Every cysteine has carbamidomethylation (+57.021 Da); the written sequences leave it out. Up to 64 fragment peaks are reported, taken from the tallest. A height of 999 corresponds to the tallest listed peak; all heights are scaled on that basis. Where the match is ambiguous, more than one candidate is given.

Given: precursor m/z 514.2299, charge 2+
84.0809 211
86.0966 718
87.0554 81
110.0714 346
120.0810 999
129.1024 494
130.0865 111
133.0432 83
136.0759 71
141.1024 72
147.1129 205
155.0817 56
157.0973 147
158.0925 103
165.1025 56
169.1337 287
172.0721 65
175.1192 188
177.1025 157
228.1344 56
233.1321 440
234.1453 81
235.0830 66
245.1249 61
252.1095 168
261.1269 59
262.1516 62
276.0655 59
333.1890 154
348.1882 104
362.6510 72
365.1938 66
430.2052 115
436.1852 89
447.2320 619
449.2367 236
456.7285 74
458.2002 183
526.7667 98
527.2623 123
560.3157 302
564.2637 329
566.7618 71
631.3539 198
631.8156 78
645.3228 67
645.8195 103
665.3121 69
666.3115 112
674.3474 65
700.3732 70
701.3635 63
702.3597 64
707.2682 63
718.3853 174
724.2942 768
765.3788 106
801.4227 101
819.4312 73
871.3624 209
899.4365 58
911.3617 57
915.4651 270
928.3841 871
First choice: no peptide assigned
Measured neutral mass: 1026.445 Da

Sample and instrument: Source organism: Borreliella burgdorferi. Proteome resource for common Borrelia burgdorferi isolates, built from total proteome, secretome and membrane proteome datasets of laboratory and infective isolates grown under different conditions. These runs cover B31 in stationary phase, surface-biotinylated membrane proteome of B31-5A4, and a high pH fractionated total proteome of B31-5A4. The sample: run type: fraction series; strain: B31-5A4; extract: total proteome, high pH reversed-phase fractionation; fraction: fraction 8.